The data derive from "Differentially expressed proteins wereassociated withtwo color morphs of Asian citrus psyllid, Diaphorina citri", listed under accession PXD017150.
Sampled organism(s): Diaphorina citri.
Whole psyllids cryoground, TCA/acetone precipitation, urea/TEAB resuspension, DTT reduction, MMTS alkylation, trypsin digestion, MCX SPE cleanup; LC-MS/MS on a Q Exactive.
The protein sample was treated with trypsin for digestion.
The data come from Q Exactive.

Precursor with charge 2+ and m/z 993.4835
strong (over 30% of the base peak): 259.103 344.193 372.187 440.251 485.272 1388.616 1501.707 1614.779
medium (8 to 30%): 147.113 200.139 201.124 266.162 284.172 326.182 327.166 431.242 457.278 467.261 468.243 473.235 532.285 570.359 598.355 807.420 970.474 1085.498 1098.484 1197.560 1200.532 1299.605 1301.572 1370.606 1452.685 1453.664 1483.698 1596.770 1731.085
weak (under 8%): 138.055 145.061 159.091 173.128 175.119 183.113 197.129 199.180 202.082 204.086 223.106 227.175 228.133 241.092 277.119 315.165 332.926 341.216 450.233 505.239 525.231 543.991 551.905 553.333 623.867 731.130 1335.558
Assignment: GSNILISTDDYFQTFHK
Estimated confidence: 99%
Theoretical neutral mass: 1984.9531 Da
Share of listed intensity explained: 76%
Bonds covered: 14 of 16
Protein's organism: Diaphorina citri
Peak annotations:
147.113 → y1
284.172 → y2
431.242 → y3
532.285 → y4
807.420 → y6
970.474 → y7
1085.498 → y8
1200.532 → y9
1301.572 → y10
1388.616 → y11
1501.707 → y12
1614.779 → y13
145.061 → b2
259.103 → b3
372.187 → b4
485.272 → b5
598.355 → b6
266.162 → y2-H2O
1370.606 → y11-H2O
1483.698 → y12-H2O
1596.770 → y13-H2O
241.092 → b3-H2O
467.261 → b5-H2O
468.243 → b5-NH3
344.193 → a4
457.278 → a5
570.359 → a6
173.128 → int. IS-CO
183.113 → int. IS-H2O
199.180 → int. IL-CO
200.139 → int. NI-CO
201.124 → int. IS
202.082 → int. SN
227.175 → int. IL
228.133 → int. NI
315.165 → int. SNI
341.216 → int. NIL